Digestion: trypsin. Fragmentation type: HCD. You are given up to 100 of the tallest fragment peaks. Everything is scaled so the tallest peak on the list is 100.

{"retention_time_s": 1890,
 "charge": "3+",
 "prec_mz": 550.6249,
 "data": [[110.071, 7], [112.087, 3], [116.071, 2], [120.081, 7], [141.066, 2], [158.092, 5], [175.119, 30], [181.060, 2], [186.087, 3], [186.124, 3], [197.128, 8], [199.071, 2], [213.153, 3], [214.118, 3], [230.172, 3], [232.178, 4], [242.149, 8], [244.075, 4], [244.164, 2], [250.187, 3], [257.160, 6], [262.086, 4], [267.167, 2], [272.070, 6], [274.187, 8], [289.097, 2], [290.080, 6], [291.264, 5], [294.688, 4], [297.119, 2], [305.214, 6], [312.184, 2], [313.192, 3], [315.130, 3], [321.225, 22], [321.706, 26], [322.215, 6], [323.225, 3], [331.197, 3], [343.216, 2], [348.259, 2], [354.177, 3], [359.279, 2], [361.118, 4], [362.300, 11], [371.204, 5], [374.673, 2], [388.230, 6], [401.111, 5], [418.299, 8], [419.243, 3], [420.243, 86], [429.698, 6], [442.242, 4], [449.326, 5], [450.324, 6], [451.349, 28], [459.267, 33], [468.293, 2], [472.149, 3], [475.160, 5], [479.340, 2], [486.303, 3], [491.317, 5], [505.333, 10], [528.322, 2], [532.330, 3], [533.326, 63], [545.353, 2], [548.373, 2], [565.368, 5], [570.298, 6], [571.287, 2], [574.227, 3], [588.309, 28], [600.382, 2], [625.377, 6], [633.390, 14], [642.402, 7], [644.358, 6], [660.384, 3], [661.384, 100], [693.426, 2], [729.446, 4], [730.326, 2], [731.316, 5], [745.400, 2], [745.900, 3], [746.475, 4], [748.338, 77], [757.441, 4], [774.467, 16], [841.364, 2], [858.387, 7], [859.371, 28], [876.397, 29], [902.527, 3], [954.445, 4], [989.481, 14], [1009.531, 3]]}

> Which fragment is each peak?
  175.119 y1
  274.187 y2
  388.230 y3
  459.267 y4
  588.309 y5
  748.338 y6
  374.673 y6(2+)
  876.397 y7
  989.481 y8
  420.243 b1
  533.326 b2
  661.384 b3
  774.467 b4
  902.527 b5
  158.092 y1-NH3
  257.160 y2-NH3
  371.204 y3-NH3
  442.242 y4-NH3
  570.298 y5-H2O
  571.287 y5-NH3
  730.326 y6-H2O
  731.316 y6-NH3
  858.387 y7-H2O
  859.371 y7-NH3
  429.698 y7-H2O(2+)
  644.358 b3-NH3
  757.441 b4-NH3
  505.333 a2
  633.390 a3
  746.475 a4
  186.087 int(AN)
  186.124 int(NV-CO)
  214.118 int(NV)
  242.149 int(LQ)
  262.086 int(C(+57.02)E-CO)
  272.070 int(C(+57.02)E-H2O)
  289.097 int(QC(+57.02))
  290.080 int(C(+57.02)E)
  297.119 int(EAN-H2O)
  315.130 int(EAN)
  361.118 int(C(+57.02)EA)
  475.160 int(C(+57.02)EAN)
  112.087 immonium R-NH3
  305.214 tag ion

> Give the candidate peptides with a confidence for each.
(+304.21)-DLQLQC(+57.02)EANVR
Certainty: 99%
Lower-ranked matches: nothing close

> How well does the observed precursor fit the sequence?
The calculated m/z is 550.6249, so the error is +0.1 ppm.

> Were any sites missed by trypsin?
No missed cleavages.

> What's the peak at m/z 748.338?
The ion y6 accounts for m/z 748.338: the last 6 residues (CEANVR), charge 1+.

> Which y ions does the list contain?
y1, y2, y3, y4, y5, y6, y7 and y8.